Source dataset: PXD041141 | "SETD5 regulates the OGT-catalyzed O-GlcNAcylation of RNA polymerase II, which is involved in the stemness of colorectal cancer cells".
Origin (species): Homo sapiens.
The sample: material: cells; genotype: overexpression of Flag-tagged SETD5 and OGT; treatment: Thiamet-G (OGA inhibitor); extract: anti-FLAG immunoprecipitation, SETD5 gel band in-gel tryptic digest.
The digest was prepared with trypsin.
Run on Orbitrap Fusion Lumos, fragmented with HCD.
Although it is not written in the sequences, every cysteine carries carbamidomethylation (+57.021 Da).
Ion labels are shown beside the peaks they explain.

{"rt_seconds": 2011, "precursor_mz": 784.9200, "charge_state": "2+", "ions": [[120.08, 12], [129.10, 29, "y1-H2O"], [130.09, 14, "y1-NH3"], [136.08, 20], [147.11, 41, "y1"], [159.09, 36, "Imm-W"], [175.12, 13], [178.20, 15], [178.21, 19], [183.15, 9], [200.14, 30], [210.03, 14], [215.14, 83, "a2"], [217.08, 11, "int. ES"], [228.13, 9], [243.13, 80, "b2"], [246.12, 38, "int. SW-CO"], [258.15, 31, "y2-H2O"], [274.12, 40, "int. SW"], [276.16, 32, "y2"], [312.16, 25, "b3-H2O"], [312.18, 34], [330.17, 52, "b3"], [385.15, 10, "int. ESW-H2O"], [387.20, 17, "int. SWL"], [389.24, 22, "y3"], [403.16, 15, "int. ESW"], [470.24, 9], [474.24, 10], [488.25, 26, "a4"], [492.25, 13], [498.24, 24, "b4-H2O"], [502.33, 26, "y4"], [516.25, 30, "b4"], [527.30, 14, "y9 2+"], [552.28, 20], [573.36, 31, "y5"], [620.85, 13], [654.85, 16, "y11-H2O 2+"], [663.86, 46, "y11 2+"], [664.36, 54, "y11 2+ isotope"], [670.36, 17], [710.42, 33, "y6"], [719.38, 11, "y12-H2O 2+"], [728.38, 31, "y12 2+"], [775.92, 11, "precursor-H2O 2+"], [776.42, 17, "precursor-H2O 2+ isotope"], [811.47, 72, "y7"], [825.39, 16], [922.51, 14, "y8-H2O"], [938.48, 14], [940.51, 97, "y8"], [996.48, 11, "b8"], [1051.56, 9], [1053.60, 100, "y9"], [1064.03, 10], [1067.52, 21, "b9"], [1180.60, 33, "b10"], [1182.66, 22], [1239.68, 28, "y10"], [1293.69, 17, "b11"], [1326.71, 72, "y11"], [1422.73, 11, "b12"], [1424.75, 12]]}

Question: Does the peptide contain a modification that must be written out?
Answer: No.

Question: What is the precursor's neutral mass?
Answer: 1567.825 Da, from (m/z − 1.00728) × 2.

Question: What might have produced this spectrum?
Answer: IESWLETHALLEK (confidence 99%)